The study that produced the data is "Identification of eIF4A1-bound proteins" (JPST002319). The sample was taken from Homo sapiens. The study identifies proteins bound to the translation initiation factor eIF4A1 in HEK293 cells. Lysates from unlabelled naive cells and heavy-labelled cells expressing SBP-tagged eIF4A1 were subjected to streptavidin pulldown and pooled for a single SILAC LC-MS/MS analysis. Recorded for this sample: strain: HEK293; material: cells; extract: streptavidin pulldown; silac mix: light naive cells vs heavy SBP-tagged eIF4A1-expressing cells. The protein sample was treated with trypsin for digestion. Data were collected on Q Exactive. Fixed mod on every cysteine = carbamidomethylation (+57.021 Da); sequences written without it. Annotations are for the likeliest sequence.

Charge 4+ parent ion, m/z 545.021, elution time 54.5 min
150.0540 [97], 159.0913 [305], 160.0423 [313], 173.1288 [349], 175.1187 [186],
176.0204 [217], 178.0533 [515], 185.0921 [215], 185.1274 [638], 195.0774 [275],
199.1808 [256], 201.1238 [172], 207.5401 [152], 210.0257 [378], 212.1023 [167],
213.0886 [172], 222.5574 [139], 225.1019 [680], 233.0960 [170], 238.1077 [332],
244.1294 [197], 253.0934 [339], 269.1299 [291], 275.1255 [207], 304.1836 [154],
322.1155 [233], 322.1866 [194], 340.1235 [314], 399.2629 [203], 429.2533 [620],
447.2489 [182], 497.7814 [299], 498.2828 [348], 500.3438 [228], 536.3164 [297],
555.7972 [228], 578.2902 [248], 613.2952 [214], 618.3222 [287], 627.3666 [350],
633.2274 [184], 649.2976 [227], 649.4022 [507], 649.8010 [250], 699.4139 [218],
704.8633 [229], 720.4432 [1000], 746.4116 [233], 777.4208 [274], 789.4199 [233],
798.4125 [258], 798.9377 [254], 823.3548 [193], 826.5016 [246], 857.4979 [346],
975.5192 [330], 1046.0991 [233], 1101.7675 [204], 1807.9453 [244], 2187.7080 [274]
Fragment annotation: y1 +R[+10.0083] = 185.1274; y3 +LT = 399.2629; y4 +H = 536.3164; y5 +L = 649.4022; y6 +A = 720.4432; y7 +H = 857.4979; y7++ = 429.2533; y8++ +H = 497.7814; y12++ = 704.8633; b3 +SGV = 244.1294; internal SDH-H2O = 322.1155; internal HAL = 322.1866; internal SDH = 340.1235; imm(W) = 159.0913; y8++ iso1 = 498.2828
Call: SGVSDHWALDDHHALHLTR[+10.0083]
Confidence: 0.99
Mods: a heavy SILAC label on R19 | Elemental formula: C88[13C]6H139N27[15N]4O29 | Theoretical neutral mass: 2176.0438 Da | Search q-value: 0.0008 | Protein's organism: Homo sapiens | Observed mass: 2176.055 Da